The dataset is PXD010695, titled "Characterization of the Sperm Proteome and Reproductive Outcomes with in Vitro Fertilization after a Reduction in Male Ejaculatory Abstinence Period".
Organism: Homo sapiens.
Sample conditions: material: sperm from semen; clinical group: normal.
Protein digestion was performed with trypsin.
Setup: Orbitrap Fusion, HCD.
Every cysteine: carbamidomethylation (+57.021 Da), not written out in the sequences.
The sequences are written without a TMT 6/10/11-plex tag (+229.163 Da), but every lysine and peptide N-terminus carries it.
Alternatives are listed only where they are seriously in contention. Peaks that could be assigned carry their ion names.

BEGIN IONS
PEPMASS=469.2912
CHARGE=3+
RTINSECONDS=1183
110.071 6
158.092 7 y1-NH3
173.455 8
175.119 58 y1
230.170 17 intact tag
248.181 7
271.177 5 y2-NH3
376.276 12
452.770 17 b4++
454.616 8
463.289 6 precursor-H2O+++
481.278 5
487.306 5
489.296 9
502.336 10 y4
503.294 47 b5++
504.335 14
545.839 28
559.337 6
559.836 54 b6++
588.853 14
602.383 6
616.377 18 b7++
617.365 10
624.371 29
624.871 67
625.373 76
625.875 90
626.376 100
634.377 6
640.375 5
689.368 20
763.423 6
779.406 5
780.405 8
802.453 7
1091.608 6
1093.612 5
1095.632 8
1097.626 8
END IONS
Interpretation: GKMETLIR (almost certain, 98%)
Mods: only the fixed ones | Elemental formula: C56[13C]8H114N14[15N]2O16S | Theoretical neutral mass: 1404.8529 Da | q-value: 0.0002 | Protein: Calpain-11 (CAPN11, Q9UMQ6) | Protein's organism: Homo sapiens